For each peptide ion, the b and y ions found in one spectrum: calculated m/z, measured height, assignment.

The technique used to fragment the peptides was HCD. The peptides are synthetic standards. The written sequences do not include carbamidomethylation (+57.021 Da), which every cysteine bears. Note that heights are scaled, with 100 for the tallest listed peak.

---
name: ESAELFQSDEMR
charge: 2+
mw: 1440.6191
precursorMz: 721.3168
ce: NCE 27
mass: [175.119,217.082,288.119,306.159,417.162,435.202,530.246,637.261,765.320,912.388,1025.472,1154.515,1225.552]
h: [15,7,15,9,14,8,4,34,65,100,78,16,5]
ann: ["y1","b2","b3","y2","b4","y3","b5","y5","y6","y7","y8","y9","y10"]

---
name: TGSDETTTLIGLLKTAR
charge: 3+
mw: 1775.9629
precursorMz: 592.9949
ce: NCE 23
mass: [159.076,246.108,294.695,347.204,361.135,379.748,436.290,475.299,490.178,492.832,543.356,588.383,591.226,593.880,644.403,701.467,708.925,758.488,766.438,809.954,838.465,871.572,1076.511]
h: [29,10,1,2,11,7,4,4,8,4,10,2,2,33,59,1,42,8,58,100,38,3,1]
ann: ["b2","b3","y5++","y3","b4","y7++","y8++","y4","b5","y9++","y10++","y5","b6","y11++","y12++","y6","y13++","y7","y14++","y15++","y16++","y8","b11"]

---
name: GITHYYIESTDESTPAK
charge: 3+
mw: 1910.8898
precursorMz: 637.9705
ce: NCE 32
mass: [147.113,171.113,218.150,315.203,368.177,409.219,416.250,424.703,489.240,503.282,572.283,632.325,735.346,747.352,848.430,883.399,935.432,977.473,1064.474]
h: [15,4,10,100,2,12,18,4,1,30,31,33,76,56,49,3,31,17,13]
ann: ["y1","b2","y2","y3","b6++","b4","y4","y8++","b8++","y5","b5","y6","b6","y7","b7","b16++","y9","b8","y10"]

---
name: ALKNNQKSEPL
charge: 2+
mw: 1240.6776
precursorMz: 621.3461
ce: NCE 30
mass: [132.102,185.128,229.155,313.223,427.266,507.272,529.285,555.799,573.324,585.828,669.368,797.463,815.426,884.495,929.469,1013.537,1057.564]
h: [6,7,100,2,4,7,29,6,6,5,4,5,6,3,10,33,5]
ann: ["y1","b2","y2","b3","b4","b9++","y9++","b10++","y5","y10++","b6","b7","y7","b8","y8","b9","y9"]